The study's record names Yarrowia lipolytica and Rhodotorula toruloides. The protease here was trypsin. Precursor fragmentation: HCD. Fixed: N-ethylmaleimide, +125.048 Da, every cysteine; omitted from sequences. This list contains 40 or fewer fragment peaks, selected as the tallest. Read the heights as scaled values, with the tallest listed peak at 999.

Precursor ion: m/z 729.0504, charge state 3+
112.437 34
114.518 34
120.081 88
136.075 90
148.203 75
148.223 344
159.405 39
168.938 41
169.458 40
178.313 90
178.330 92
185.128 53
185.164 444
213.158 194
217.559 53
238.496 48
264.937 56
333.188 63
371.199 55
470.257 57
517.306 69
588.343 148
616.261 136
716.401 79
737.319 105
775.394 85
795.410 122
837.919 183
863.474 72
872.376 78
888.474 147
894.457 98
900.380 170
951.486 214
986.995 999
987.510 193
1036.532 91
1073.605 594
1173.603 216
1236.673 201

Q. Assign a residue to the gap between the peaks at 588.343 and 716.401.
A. Gap of 128.058 observed, consistent with residue mass 128.059 for glutamine (Q).

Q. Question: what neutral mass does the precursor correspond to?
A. The m/z less the proton mass (1.00728), all multiplied by 3, is 2184.129 Da.

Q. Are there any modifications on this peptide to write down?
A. Negative.

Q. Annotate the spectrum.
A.
m/z 333.188: y3
m/z 517.306: y5
m/z 588.343: y6
m/z 716.401: y7
m/z 863.474: y8
m/z 1073.605: y10
m/z 1236.673: y11
m/z 837.919: y15++
m/z 894.457: y16++
m/z 951.486: y17++
m/z 986.995: y18++
m/z 1036.532: y19++
m/z 213.158: b2
m/z 185.164: a2
m/z 185.128: int(AI)
m/z 120.081: imm. F
m/z 136.075: imm. Y

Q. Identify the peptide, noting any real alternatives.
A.
- LVANIDDAHYPLFQAAITGR (0.99)

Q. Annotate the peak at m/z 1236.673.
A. The m/z 1236.673 peak is y11, meaning the last 11 residues (YPLFQAAITGR), charge 1+.

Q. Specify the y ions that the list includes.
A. y3, y5, y6, y7, y8, y10, y11, y15, y16, y17, y18 and y19.

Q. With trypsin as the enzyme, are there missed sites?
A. There are none.

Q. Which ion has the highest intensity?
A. mz=986.995; ion=y18++; description=the last 18 residues (ANIDDAHYPLFQAAITGR), charge 2+